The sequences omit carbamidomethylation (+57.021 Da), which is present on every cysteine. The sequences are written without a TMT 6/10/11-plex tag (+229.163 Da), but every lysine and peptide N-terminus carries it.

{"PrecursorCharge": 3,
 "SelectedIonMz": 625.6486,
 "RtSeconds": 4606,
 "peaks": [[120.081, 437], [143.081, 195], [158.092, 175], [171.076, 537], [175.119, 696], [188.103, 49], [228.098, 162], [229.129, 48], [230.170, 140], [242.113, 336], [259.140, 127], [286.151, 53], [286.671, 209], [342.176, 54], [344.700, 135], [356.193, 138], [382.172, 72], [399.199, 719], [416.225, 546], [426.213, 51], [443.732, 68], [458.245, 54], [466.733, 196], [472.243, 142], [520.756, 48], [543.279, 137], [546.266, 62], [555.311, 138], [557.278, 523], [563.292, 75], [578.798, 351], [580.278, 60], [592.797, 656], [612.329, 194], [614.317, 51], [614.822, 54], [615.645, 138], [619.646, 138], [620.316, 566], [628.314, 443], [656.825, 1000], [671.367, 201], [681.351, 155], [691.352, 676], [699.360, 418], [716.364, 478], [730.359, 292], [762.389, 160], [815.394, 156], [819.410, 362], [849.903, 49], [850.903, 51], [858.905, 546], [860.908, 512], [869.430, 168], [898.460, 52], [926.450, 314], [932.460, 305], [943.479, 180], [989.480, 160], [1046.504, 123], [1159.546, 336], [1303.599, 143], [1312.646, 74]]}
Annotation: y1 +R = 175.119 | y4 +P[Oxidation]GA = 416.225 | y5 +F = 563.292 | y6 +G = 620.316 | y7 +A = 691.352 | y8 +A = 762.389 | y9 +G = 819.410 | y10 +P[Oxidation] = 932.460 | y10^2 = 466.733 | y11 +G = 989.480 | y12 +G = 1046.504 | y13 +P[Oxidation] = 1159.546 | y13^2 = 580.278 | y15 +GS = 1303.599 | b3^2 +GER = 286.671 | b7^2 = 443.732 | b8 +G = 943.479 | b8^2 = 472.243 | b10^2 +P[Oxidation]G = 557.278 | b11^2 +A = 592.797 | b12^2 +A = 628.314 | b13 +G = 1312.646 | b13^2 = 656.825 | b14^2 +F = 730.359 | b16^2 +P[Oxidation]G = 815.394 | y1-NH3 = 158.092 | y2-NH3 = 229.129 | y3-NH3 = 286.151 | y4-NH3 = 399.199 | y5-NH3 = 546.266 | b3-NH3 = 555.311 | b4-NH3 = 612.329 | b5-NH3 = 699.360 | b7-NH3 = 869.430 | b8-NH3 = 926.450 | precursor-H2O^3 = 619.646 | int(AA) = 143.081 | int(P[Oxidation]G) = 171.076 | int(P[Oxidation]GG) = 228.098 | int(P[Oxidation]GA) = 242.113 | immonium F = 120.081 | tag ion = 230.170
Shortlist:
1. GERGSP[Oxidation]GGP[Oxidation]GAAGFP[Oxidation]GAR, 0.75
Observed mass: 1873.924 Da

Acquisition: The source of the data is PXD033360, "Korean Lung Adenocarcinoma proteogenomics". Sample source (organism): Homo sapiens. Experimental condition: material: lung tissue; clinical group: never-smoker lung adenocarcinoma without EGFR or ALK alteration; extract: tryptic peptides, high-pH reversed-phase fraction, global proteome; fraction: 19. The digesting enzyme was trypsin. MS instrument: Q Exactive | fragmentation: HCD.